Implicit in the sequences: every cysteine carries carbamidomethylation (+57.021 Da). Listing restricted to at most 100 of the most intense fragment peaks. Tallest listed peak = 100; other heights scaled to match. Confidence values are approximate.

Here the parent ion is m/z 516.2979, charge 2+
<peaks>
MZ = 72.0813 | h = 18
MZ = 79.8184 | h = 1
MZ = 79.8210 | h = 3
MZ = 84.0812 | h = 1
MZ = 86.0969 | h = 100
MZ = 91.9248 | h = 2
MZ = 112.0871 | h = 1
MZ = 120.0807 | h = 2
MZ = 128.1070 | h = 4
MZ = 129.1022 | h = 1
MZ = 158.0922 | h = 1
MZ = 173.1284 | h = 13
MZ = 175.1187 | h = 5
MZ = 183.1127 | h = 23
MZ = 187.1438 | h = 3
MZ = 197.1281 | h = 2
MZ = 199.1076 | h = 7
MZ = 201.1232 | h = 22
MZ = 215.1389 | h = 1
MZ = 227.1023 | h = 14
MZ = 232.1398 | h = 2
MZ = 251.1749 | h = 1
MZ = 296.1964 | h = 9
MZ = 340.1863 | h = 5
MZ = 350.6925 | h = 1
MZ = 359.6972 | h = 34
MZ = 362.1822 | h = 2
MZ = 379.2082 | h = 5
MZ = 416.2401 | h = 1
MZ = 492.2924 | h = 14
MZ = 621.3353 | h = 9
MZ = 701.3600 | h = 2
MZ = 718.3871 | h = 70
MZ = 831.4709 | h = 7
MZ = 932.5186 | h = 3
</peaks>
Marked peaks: y1 175.1187, y2 232.1398, y3 379.2082, y4 492.2924, y5 621.3353, y6 718.3871, y6 2+ 359.6972, y7 831.4709, y7 2+ 416.2401, y8 932.5186, b2 201.1232, y1-NH3 158.0922, y3-NH3 362.1822, y6-NH3 701.3600, y6-H2O 2+ 350.6925, b2-H2O 183.1127, b3-H2O 296.1964, a2 173.1284, int(TI-CO) 187.1438, int(TI-H2O) 197.1281, int(PE-CO) 199.1076, int(TI) 215.1389, int(PE) 227.1023, int(IPE) 340.1863, immonium V 72.0813, immonium L/I 86.0969, immonium R-NH3 112.0871, immonium F 120.0807
Best candidate: VTIPEIFGR
Assignment confidence: 0.99
Mods: none
Chemical formula: C48H78N12O13
Error: +0.1 ppm
Explained intensity: 96%
Bond coverage: 8 of 8
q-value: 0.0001
Protein match: Cell division protein FtsZ (ftsZ, B5Y8D3)
Residues: 344-352
Observed mass: 1030.581 Da
Order not fixed by the main ion series: none

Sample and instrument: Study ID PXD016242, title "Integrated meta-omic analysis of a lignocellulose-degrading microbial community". Recorded for this sample: organism: SEM1b microbial consortium (Ruminiclostridium thermocellum, Coprothermobacter proteolyticus, Methanothermobacter thermautotrophicus and others); material: cells from culture; medium: spruce cellulose medium; time: 13 h. Peptides were produced with trypsin as the protease. Instrument: Q Exactive, HCD.